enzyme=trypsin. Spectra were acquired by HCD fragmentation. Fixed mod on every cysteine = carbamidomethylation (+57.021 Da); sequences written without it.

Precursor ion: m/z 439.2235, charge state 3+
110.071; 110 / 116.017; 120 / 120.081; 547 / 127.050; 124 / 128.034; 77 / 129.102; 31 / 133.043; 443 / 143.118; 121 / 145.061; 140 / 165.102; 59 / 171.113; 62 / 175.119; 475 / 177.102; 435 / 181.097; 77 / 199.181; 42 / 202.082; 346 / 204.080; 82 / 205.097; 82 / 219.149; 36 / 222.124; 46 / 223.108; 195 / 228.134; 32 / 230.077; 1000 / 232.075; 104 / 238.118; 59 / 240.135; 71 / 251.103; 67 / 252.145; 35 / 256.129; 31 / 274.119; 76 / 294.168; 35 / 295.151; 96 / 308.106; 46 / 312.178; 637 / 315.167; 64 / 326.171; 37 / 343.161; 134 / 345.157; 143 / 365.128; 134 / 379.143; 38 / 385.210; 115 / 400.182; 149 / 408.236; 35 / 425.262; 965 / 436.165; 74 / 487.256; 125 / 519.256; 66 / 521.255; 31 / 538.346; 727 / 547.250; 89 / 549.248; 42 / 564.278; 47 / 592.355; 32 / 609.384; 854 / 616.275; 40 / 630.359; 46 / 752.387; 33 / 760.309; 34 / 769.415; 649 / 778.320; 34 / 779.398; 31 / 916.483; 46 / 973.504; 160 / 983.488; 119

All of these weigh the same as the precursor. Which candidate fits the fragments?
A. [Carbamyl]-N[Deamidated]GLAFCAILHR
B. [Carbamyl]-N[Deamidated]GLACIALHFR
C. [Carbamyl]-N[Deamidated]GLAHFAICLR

The answer is A.

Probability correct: 0.99
Annotation: 425.262 -> y3 | 609.384 -> y5 | 538.346 -> y4 | 769.415 -> y6 | 312.178 -> y2 | 120.081 -> F immonium | 175.119 -> y1 | 133.043 -> C(cam) immonium | 400.182 -> b4 | 345.157 -> internal CAI | 143.118 -> internal GL-CO | 385.210 -> y6²⁺ | 110.071 -> H immonium | 232.075 -> internal CA | 295.151 -> y2-NH3 | 547.250 -> b5 | 204.080 -> internal CA-CO | 519.256 -> a5 | 171.113 -> internal GL | 916.483 -> y7 | 308.106 -> internal FC | 379.143 -> internal AFC | 408.236 -> y3-NH3 | 294.168 -> y2-H2O | 778.320 -> b7 | 760.309 -> b7-H2O | 752.387 -> y6-NH3 | 592.355 -> y5-NH3